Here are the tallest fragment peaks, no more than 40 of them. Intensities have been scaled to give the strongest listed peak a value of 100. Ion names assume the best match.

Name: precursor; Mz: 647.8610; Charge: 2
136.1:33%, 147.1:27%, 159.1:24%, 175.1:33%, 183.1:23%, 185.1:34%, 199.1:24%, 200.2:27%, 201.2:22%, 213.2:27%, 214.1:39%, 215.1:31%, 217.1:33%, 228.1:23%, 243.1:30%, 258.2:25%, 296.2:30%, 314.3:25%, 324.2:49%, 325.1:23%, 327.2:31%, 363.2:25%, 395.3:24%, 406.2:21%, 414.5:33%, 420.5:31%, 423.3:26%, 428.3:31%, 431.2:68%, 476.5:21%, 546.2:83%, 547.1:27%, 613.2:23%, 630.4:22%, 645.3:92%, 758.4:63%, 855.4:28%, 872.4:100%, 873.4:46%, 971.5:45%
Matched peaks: y1 at 175.1, a2 at 183.1, y2-H2O at 214.1, a3 at 296.2, y6-H2O(2+) at 314.3, b3 at 324.2, a4 at 395.3, b4-NH3 at 406.2, b4 at 423.3, y4 at 431.2, y5 at 546.2, y5+i at 547.1, y6 at 645.3, y7 at 758.4, y8-NH3 at 855.4, y8 at 872.4, y8+i at 873.4, y9 at 971.5
Possible identities:
#1 [Gln->pyro-Glu]-QVIVNLVDQAGR (prob. 99%)
Mods: cyclisation to pyroglutamate on the N-terminus | Calculated mass: 1293.7041 Da | Bond coverage: 7 of 11 | Precursor neutral mass: 1293.707 Da | Order taken from the database: Q1-I3, Q9-G11

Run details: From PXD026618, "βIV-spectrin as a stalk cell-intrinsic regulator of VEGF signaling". Biological source: Mus musculus. The sample: material: endothelial cells. The measurements were made on Orbitrap Fusion Lumos. Fragment masses are of low resolution, good to about 0.5 m/z.